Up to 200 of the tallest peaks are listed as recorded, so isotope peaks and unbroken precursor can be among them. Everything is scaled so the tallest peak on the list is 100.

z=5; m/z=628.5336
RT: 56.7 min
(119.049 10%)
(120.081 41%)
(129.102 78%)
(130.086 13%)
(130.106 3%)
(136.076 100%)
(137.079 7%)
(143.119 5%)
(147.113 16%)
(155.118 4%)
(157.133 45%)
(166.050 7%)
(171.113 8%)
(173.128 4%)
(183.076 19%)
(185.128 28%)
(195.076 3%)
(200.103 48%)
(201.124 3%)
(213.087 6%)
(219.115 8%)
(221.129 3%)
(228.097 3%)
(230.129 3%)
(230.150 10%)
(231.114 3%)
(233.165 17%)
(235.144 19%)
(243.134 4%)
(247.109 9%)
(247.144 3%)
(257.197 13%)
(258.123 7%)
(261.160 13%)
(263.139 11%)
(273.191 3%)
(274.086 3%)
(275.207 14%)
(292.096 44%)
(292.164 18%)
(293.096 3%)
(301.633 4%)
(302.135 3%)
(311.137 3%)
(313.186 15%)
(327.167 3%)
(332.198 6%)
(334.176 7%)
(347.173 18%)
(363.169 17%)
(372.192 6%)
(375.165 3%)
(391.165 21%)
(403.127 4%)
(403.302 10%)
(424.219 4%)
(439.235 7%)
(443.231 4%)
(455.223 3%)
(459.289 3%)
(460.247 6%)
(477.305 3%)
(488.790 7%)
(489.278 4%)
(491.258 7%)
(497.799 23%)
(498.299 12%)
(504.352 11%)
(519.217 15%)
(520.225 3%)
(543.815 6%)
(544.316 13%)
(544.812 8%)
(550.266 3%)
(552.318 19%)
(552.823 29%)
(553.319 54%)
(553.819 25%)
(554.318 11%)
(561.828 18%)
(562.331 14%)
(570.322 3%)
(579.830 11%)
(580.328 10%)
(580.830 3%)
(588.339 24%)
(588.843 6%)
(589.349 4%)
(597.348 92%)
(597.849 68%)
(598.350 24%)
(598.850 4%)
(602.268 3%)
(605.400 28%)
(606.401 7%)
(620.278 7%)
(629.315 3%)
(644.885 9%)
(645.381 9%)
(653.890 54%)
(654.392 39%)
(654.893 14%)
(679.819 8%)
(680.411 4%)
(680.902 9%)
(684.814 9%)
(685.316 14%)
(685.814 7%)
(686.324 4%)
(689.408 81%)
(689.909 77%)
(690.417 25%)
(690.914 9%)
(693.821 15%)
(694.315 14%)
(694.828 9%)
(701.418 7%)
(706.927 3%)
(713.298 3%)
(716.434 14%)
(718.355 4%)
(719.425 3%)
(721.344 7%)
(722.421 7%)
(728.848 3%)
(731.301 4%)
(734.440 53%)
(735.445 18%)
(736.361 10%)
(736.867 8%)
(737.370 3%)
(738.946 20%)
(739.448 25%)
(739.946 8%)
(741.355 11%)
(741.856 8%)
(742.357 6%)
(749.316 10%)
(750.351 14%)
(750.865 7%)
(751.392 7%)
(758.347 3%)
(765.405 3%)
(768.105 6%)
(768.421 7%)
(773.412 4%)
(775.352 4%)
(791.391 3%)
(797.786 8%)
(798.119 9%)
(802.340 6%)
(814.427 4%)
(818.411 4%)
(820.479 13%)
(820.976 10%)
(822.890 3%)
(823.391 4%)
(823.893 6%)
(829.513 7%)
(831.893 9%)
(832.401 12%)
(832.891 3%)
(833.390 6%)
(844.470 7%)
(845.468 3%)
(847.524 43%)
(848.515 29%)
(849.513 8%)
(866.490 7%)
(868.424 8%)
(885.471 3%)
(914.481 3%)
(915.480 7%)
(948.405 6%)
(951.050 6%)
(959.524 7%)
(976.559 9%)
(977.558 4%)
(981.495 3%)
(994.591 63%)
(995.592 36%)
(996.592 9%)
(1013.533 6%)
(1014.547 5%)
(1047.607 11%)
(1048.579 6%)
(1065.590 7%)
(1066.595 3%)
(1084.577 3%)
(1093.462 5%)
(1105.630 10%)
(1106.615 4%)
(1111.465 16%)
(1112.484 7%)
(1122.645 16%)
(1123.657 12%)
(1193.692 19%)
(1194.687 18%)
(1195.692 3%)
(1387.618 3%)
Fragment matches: imm F 120.081; y1-H2O 129.102; y1-NH3 130.086; y1-H2O 13C 130.106; imm Y 136.076; imm Y 13C 137.079; internal VA-CO 143.119; y1 147.113; internal AI-CO 157.133; internal VA 171.113; internal AI 185.128; internal AQ 200.103; internal M[+15.9949]V-CO 219.115; b3-CH4SO 228.097; internal TK 230.150; internal FI-CO 233.165; internal YV-CO 235.144; internal IE 243.134; internal M[+15.9949]V 247.109; y2-H2O 257.197; internal FI 261.160; internal YV 263.139; b3-H2O 274.086; y2 275.207; b3 292.096; internal YK 292.164; b3 13C 293.096; internal TEA 302.135; internal IAQ 313.186; b4-CH4SO 327.167; y8 3+ 332.198; internal YVA 334.176; internal AQF 347.173; a4 363.169; b4 391.165; y3 403.302; internal YKF 439.235; b5-CH4SO 455.223; internal TTKK 459.289; y8-H2O 2+ 488.790; internal AQYK 491.258; y8 2+ 497.799; y8 2+ 13C 498.299; y4 504.352; b5 519.217; b5 13C 520.225; internal YKFI 552.318; y9-H2O 2+ 552.823; y9-NH3 2+ 553.319; y9-NH3 2+ 13C 553.819; y9-NH3 2+ 13C2 554.318; y9 2+ 561.828; y9 2+ 13C 562.331; y24 5+ 570.322; y10-H2O 2+ 588.339; y10-H2O 2+ 13C 588.843; y10-H2O 2+ 13C2 589.349; y10 2+ 597.348; y10 2+ 13C 597.849; y10 2+ 13C2 598.350; y10 2+ 13C3 598.850; y5 605.400; y5 13C 606.401; b6 620.278; y11-H2O 2+ 644.885; y11-H2O 2+ 13C 645.381; y11 2+ 653.890; y11 2+ 13C 654.392; y11 2+ 13C2 654.893; y12-H2O 2+ 680.411; y12-NH3 2+ 680.902; b12-H2O 2+ 684.814; b7-CH4SO 685.316; b7-CH4SO 13C 686.324; y12 2+ 689.408; y12 2+ 13C 689.909; y12 2+ 13C2 690.417; y12 2+ 13C3 690.914; b12 2+ 693.821; y6-H2O 716.434; b7-H2O 731.301; y6 734.440; y6 13C 735.445; y13 2+ 738.946; y13 2+ 13C 739.448; y13 2+ 13C2 739.946; b13-H2O 2+ 741.355; b13-H2O 2+ 13C 741.856; b13-H2O 2+ 13C2 742.357; b7 749.316; b8-H2O 802.340; y14 2+ 820.479; y14 2+ 13C 820.976; b14-H2O 2+ 822.890; b14-NH3 2+ 823.391; b14-NH3 2+ 13C 823.893; y7-H2O 829.513; b14 2+ 831.893; b14 2+ 13C 832.401; y7 847.524; b9 948.405; y8 994.591; y8 13C 995.592; y8 13C2 996.592; b10-H2O 1093.462; y9-NH3 1105.630; b10 1111.465; y9 1122.645; y9 13C 1123.657; y10 1193.692; y10 13C 1194.687; y10 13C2 1195.692
Likeliest peptide: SGM[+15.9949]VQTEAQYKFIYVAIAQFIETTKKK (99%)
Mods: oxidation on M3
Elemental formula: C144H228N34O42S
Precursor mass error: -4.9 ppm
Intensity explained: 80%
Species: Homo sapiens
Residues whose order the peaks leave open: S1-M3, A8-Q9, K11-F12

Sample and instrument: The sample analysed here came from Homo sapiens. The digestion used trypsin. Ion dissociation was performed by HCD.